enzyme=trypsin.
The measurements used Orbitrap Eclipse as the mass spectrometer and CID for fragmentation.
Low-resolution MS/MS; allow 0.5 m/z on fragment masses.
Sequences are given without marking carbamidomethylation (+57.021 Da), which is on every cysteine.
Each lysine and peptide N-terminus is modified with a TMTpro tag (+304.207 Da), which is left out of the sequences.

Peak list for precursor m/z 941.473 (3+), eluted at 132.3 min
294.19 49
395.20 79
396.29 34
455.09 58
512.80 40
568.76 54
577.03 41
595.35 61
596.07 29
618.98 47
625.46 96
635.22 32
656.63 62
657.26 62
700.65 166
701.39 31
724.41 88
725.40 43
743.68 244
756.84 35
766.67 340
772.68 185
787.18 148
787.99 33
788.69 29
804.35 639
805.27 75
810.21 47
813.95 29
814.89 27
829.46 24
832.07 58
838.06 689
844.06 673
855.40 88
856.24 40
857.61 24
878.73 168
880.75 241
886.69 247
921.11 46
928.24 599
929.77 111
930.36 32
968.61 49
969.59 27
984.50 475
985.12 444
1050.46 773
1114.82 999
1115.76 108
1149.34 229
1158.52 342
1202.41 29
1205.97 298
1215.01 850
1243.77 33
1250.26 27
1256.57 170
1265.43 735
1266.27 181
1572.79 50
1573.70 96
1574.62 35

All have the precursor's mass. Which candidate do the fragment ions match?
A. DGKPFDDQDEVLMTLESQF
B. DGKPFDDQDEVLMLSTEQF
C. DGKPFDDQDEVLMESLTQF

Candidate C.

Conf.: near certain
Fragment annotation: 294.19 y2; 395.20 y3; 595.35 y5; 724.41 y6; 855.40 y7; 968.61 y8; 1202.41 y18²⁺; 813.95 b9²⁺; 878.73 b10²⁺; 928.24 b11²⁺; 984.50 b12²⁺; 1050.46 b13²⁺; 1114.82 b14²⁺; 1158.52 b15²⁺; 1215.01 b16²⁺; 1265.43 b17²⁺; 1149.34 b15-H2O²⁺; 1205.97 b16-H2O²⁺ or b16-NH3²⁺; 1256.57 b17-H2O²⁺ or b17-NH3²⁺; 725.40 y6+i; 856.24 y7+i; 969.59 y8+i